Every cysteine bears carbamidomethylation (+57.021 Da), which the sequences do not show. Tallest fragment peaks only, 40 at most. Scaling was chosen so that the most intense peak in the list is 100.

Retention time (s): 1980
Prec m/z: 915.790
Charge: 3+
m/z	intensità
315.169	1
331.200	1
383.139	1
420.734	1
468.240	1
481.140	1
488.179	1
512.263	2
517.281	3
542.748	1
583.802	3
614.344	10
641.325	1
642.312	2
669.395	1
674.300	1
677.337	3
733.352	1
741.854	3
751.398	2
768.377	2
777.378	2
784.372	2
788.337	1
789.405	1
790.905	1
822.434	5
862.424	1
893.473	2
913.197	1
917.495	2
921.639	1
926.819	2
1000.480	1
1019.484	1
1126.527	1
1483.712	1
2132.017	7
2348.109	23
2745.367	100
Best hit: VVAKPSEQVDDNAEVAAEAAHPWVGR
Confidence: 90%
Other candidates: n/a
Molecular formula: C119H185N35O40
Matched intensity: 80%
Bonds covered: 10 of 25
From protein: rRNA methylase (CCNA_01385, A0A0H3C7Y8)
Protein positions: 37-62
Taxon: Caulobacter vibrioides
Residues the ladder does not order: V1-K4, P5-D11, N12-A13, V15-A17, W23-R26
Peak assignments:
517.28  y4
614.34  y5
677.34  b13²⁺
733.35  b14-NH3²⁺
741.85  b14²⁺
751.40  y6
789.41  y15²⁺
822.43  y7
862.42  b17²⁺
893.47  y8
2132.02  b21
2348.11  y22
2745.37  parent

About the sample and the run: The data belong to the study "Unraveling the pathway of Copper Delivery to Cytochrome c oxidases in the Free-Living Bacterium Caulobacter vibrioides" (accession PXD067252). Organism: Caulobacter vibrioides NA1000. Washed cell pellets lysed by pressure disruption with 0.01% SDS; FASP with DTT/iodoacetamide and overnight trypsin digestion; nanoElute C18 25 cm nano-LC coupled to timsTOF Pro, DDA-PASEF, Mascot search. Experimental condition: strain: NA1000; material: whole cells. The sample was digested using trypsin. Instrument of acquisition: timsTOF Pro.